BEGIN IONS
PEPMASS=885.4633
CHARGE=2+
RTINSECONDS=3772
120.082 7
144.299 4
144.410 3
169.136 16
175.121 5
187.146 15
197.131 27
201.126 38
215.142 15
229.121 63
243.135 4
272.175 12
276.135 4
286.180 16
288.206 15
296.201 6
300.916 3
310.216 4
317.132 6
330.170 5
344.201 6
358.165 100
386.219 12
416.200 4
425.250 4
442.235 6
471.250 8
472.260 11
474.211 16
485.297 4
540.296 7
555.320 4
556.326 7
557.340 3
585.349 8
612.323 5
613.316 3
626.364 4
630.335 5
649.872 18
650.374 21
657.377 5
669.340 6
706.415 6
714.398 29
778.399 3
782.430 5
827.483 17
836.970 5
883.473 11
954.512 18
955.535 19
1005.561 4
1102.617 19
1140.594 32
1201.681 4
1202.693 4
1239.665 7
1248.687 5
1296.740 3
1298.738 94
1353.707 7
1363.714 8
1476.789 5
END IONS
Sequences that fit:
* TIAMNVWATIEHDLR (very strong, 99%)
Formula: C78H124N22O23S
Precursor mass error: +10.7 ppm
Matched intensity: 26%
Backbone bonds with an ion: 12 of 14
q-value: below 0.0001
Neutral mass: 1768.912 Da
Order not fixed by the main ion series: T1-I2, H12-D13
Labelled peaks: y9 (1140.594); b2-H2O (197.131); y8 (954.512); b3 (286.180); y2 (288.206); b2 (215.142); a2 (187.146); internal WATI (472.260); y7 (883.473); y11 (1353.707); y4 (540.296); y10 (1239.665); internal AMN (317.132); y5 (669.340); y1 (175.121); y6 (782.430); b6 (630.335); b6-H2O (612.323); internal AMNV (416.200); y13^2+ (778.399)

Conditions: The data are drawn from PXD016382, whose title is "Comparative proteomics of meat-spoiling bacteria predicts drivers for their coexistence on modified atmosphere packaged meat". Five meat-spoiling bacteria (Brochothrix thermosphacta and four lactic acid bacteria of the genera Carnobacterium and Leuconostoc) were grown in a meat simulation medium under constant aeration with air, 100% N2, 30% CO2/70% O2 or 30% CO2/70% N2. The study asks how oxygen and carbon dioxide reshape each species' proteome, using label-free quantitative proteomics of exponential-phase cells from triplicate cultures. Recorded for this sample: material: bacterial cells; medium: meat simulation medium; time: exponential growth phase. Digest: trypsin. Setup: Q Exactive HF-X, HCD.